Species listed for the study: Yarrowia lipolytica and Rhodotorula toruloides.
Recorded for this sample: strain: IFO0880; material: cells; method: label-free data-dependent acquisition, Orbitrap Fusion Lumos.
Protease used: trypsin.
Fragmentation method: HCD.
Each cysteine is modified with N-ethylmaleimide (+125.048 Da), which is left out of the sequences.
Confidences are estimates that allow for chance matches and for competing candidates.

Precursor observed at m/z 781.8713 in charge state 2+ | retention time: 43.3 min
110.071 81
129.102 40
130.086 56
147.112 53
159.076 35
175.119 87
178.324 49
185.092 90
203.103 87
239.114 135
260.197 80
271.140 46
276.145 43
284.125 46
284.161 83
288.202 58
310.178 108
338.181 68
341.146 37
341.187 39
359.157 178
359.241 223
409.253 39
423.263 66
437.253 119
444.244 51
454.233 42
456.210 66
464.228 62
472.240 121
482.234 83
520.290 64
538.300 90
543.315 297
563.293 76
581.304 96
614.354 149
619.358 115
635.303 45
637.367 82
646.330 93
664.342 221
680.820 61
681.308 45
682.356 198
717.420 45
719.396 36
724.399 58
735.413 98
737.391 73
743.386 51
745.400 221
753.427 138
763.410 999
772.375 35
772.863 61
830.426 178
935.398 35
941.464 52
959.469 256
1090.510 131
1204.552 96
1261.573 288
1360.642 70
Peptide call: TTVGNMESEAPADIK, 99%
Elemental formula: C64H107N17O26S | Calculated monoisotopic mass: 1561.7294 Da | Explained intensity: 33% | Bond coverage: 10 of 14 | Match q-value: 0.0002 | Protein's organism: Rhodotorula toruloides | Residues whose order the peaks leave open: S8-E9, P11-D13
Peak annotations: 129.102 is y1-H2O, 130.086 is y1-NH3, 147.112 is y1, 185.092 is b2-H2O, 203.103 is b2, 260.197 is y2, 271.140 is internal VGN, 284.125 is internal PAD, 284.161 is b3-H2O, 456.210 is b5-NH3, 543.315 is y5, 614.354 is y6, 680.820 is y13^2, 772.863 is p-H2O^2, 830.426 is y8, 941.464 is y9-H2O, 959.469 is y9, 1090.510 is y10, 1204.552 is y11, 1261.573 is y12, 1360.642 is y13